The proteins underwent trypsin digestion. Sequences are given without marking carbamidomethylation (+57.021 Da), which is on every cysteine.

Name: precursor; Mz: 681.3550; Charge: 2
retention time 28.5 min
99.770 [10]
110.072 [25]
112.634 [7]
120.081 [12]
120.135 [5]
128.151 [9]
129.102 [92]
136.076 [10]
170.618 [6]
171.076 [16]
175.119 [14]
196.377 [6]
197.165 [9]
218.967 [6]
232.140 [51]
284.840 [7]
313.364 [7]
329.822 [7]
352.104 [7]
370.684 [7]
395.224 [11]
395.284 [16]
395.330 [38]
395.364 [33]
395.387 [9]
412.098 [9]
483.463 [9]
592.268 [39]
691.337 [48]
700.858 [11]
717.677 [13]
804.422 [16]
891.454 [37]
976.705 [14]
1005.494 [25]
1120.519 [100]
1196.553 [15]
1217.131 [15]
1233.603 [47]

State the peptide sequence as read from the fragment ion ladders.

The precursor ion at m/z 681.3550 carries charge 2+, so its neutral mass is 1360.695 Da.

y series (read from the C-terminus; start 19.018, water plus a proton):
y1 175.119: +156.101 = R
y2 232.140: +57.021 = G
y(n) 592.268: +360.128 = an unread stretch
y(n) 691.337: +99.069 = V
y(n) 804.422: +113.085 = L/I
y(n) 891.454: +87.032 = S
y(n) 1005.494: +114.040 = N
y(n) 1120.519: +115.025 = D
y(n) 1233.603: +113.084 = L/I
Intact peptide (MH+) less the final y ion: 128.10 = K

Result: KLDNSLV<gap 360.128>GR, incomplete where a mass is shown. Any L could be I.

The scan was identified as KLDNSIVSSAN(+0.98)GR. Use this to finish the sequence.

360.128: SSAN(+0.98), 360.128 by calculation
Peptide mass: 1360.695 Da (calculated).

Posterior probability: 98%
Assigned peaks: y(11) at 1120.52 | y(2) at 232.14 | y(7) at 691.34 | y(12) at 1233.60 | y(6) at 592.27 | y(9) at 891.45 | y(10) at 1005.49 | y(8) at 804.42 | y(1) at 175.12